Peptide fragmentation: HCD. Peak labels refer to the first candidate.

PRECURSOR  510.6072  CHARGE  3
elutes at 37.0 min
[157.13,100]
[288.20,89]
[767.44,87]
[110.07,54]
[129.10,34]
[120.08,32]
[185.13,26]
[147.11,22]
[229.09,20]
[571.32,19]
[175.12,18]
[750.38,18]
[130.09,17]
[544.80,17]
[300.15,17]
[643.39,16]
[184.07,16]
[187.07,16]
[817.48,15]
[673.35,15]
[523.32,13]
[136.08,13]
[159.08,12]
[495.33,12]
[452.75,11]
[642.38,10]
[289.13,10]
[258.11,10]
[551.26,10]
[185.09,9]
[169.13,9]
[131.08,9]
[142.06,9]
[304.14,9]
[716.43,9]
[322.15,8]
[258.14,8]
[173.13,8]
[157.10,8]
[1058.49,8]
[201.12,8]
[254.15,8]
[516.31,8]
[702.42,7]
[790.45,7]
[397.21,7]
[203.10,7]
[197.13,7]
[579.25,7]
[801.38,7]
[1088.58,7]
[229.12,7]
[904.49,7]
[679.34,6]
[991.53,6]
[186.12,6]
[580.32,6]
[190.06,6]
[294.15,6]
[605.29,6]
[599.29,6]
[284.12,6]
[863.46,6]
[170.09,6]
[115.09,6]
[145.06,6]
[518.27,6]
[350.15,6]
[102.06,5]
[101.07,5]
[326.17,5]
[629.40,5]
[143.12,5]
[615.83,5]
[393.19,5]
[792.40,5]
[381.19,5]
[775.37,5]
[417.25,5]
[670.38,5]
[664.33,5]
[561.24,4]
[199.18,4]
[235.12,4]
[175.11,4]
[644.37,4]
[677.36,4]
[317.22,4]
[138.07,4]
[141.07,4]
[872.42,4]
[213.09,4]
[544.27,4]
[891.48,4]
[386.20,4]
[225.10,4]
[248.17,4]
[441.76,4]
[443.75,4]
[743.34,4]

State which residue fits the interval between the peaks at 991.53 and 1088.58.
The spacing of 97.05 matches proline (P), whose residue mass is 97.05.

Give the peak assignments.
y1 (175.12); y2 (288.20); y5 (571.32); y6 (670.38); y7 (767.44); y8 (904.49); y8^2+ (452.75); y9 (991.53); y10 (1088.58); y10^2+ (544.80); y12^2+ (615.83); y13^2+ (673.35); b2 (185.13); b3 (300.15); y3-NH3 (386.20); y8-H2O^2+ (443.75); a2 (157.13); PS-CO internal (157.10); DA-CO internal (159.08); PV-CO internal (169.13); PS internal (185.09); DA internal (187.07); PV internal (197.13); LD-CO internal (201.12); SH internal (225.10); LD internal (229.12); HP internal (235.12); DAA internal (258.11); PAD internal (284.12); PSH-H2O internal (304.14); PSH internal (322.15); APSH internal (393.19); PADL internal (397.21); PSHPV internal (518.27); H immonium (110.07)

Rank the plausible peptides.
ALDAAPSHPVPADLR (confident, 99%)

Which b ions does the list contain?
b2 and b3.